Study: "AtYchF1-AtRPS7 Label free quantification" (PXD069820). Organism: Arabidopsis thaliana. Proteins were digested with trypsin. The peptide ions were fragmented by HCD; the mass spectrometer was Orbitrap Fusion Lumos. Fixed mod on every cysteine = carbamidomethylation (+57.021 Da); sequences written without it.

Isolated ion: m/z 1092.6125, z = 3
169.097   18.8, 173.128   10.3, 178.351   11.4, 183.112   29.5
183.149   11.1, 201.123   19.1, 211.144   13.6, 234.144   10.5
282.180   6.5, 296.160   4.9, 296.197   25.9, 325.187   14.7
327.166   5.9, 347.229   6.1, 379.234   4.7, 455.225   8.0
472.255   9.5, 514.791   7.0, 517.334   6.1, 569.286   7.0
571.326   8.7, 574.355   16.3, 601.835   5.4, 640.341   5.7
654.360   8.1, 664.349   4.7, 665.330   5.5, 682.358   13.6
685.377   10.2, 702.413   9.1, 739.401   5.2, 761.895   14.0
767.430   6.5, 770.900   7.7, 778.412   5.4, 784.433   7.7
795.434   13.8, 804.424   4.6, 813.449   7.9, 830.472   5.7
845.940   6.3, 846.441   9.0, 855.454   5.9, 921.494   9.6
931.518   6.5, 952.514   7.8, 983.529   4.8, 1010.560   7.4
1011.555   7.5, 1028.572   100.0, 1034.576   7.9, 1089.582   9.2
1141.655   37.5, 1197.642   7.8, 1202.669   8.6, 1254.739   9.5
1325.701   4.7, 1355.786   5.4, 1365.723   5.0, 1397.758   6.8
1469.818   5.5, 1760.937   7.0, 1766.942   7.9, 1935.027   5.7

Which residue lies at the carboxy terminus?
That is lysine (K).

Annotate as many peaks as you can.
- y2 +SK, 234.14
- y3 +I, 347.23
- y5 +GL, 517.33
- y6 +G, 574.36
- y7 +Q, 702.41
- y8 +Q, 830.47
- y9 +T, 931.52
- y10 +P, 1028.57
- y10^2, 514.79
- y11 +L, 1141.66
- y11^2, 571.33
- y12 +I, 1254.74
- y13 +T, 1355.79
- y14 +N, 1469.82
- y16 +YQ, 1760.94
- y25^2, 1397.76
- b2 +VT, 201.12
- y8-NH3, 813.45
- y10-H2O, 1010.56
- b2-H2O, 183.11
- b3-H2O, 296.20
- b17-NH3^2, 952.51
- a2, 173.13
- int(PA), 169.10
- int(LP-CO), 183.15
- int(LP), 211.14
- int(LPA), 282.18
- int(PLN), 325.19
- int(PTQ), 327.17
- int(LPAP), 379.23
- int(PTQQ), 455.23
- int(PLNF), 472.26
- int(PAPLNF), 640.34
- y10-H2O M+1, 1011.56

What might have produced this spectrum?
VTLPAPLNFVNVHLYQNTILPTQQGGLISK
Certainty: very high
Other possibilities: none found

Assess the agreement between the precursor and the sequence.
The error is +2.4 ppm, given a calculated m/z of 1092.6099.

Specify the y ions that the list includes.
y2, y3, y5, y6, y7, y8, y9, y10, y11, y12, y13, y14, y16 and y25.

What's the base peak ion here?
m/z 1028.572: y10, the last 10 residues (PTQQGGLISK), charge 1+.

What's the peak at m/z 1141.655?
Peak at m/z 1141.655, assigned y11: the last 11 residues (LPTQQGGLISK), charge 1+.